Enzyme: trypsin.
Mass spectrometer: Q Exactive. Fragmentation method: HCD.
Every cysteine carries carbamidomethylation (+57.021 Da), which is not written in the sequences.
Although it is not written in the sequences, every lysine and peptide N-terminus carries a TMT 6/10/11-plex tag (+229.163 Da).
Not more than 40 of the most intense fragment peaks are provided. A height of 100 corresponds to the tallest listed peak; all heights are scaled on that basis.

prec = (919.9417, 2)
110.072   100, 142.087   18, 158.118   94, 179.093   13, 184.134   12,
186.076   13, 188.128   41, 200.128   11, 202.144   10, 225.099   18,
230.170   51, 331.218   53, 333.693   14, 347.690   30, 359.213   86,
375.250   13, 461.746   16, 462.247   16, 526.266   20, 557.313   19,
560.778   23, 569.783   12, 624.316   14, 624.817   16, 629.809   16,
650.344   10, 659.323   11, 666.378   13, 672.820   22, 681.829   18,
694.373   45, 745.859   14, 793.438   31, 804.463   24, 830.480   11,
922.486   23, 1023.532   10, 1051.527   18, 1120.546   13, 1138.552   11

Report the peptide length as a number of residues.
Residue count: 14.

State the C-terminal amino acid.
Residue: threonine (T).

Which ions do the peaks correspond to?
359.213 (b1 +E); 557.313 (b3 +PT); 694.373 (b4 +H); 793.438 (b5 +V); 922.486 (b6 +E); 1051.527 (b7 +E); 526.266 (b7²⁺); 1138.552 (b8 +S); 569.783 (b8²⁺); 681.829 (b10²⁺ +HS); 745.859 (b11²⁺ +Q); 1120.546 (b8-H2O); 560.778 (b8-H2O²⁺); 672.820 (b10-H2O²⁺); 331.218 (a1); 666.378 (a4); 1023.532 (a7); 225.099 (SH internal); 110.072 (H immonium); 230.170 (cleaved tag)

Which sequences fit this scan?
EPTHVEESHSQQTT 99%